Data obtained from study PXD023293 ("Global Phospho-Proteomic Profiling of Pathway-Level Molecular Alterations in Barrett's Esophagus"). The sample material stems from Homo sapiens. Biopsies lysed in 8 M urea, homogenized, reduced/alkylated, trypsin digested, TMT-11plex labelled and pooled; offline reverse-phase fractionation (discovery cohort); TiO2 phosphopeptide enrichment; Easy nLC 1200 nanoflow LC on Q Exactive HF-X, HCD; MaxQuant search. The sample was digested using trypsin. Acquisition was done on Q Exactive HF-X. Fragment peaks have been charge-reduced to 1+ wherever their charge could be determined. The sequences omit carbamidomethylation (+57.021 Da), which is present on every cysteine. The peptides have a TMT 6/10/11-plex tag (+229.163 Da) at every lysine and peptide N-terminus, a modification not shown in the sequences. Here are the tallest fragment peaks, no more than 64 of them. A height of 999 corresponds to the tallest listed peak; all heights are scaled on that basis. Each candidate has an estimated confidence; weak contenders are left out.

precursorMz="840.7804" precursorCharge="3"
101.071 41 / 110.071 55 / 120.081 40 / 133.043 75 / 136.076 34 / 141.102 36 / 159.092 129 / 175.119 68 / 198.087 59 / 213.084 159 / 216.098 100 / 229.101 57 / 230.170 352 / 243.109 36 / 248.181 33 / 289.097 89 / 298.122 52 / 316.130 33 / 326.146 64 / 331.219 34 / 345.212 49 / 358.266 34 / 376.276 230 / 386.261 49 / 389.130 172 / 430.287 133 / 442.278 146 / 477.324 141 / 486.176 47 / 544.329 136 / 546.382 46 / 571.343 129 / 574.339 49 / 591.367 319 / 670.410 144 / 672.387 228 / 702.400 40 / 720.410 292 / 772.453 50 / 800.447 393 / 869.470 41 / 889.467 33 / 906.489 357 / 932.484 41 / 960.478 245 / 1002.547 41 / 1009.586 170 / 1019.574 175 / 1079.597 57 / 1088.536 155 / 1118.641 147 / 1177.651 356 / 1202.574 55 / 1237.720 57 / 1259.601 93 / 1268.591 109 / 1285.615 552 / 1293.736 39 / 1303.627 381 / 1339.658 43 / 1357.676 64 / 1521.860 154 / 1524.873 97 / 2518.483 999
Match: TVNQQCQNTVVLWENTK (prob. 99%)
Monoisotopic mass: 2519.3208 Da | Organism: Homo sapiens
Interpreted peaks: {"101.071": "imm. Q", "133.043": "imm. C(cam)", "159.092": "imm. W", "198.087": "int NT-H2O", "216.098": "int NT", "230.170": "intact tag", "243.109": "int NQ", "289.097": "int QC", "316.130": "int WE", "331.219": "b1", "358.266": "y1-H2O", "376.276": "y1", "430.287": "b2", "477.324": "y2", "544.329": "b3", "574.339": "y3-NH3", "591.367": "y3", "672.387": "b4", "702.400": "y4-H2O", "720.410": "y4", "772.453": "a5", "800.447": "b5", "889.467": "y5-NH3", "906.489": "y5", "932.484": "a6", "960.478": "b6", "1002.547": "y6-NH3", "1019.574": "y6", "1088.536": "b7", "1118.641": "y7", "1202.574": "b8", "1285.615": "b9-H2O", "1303.627": "b9"}